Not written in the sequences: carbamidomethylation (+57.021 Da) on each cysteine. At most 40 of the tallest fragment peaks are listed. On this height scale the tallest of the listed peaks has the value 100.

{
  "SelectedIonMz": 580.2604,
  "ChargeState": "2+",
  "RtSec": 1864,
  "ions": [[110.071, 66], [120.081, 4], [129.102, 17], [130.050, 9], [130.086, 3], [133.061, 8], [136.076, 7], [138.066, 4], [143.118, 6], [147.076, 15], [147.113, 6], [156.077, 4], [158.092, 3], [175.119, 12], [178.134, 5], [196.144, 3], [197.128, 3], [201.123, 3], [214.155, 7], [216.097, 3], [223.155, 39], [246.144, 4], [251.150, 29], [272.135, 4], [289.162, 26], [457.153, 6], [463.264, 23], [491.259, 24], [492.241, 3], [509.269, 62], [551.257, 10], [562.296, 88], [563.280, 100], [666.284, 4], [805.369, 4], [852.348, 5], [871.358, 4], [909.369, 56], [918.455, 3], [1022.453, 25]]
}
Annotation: y1+ 175.12, y2+ 289.16, y4+ 551.26, y5+ 666.28, y7+ 852.35, y8+ 909.37, y9+ 1022.45, b2+ 251.15, b8+ 871.36, y1-NH3+ 158.09, y2-NH3+ 272.14, a2+ 223.16, imm H 110.07, imm F 120.08
Potential peptides:
#1 HLGGEDFDNR (confidence 99%)
Modifications: none
Calculated monoisotopic mass: 1158.5054 Da
Error: +0.7 ppm
Explained intensity: 41%
Bonds covered: 7 of 9
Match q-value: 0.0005
Precursor neutral mass: 1158.506 Da
Termini: one end was not made by the enzyme
Stretches of unproven order: G4-E5, F7-D8

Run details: The biological source of the sample is Bos taurus. Recorded for this sample: material: rod outer segment membranes. Protein digestion was performed with trypsin. Measured on Orbitrap Exploris 480 (HCD).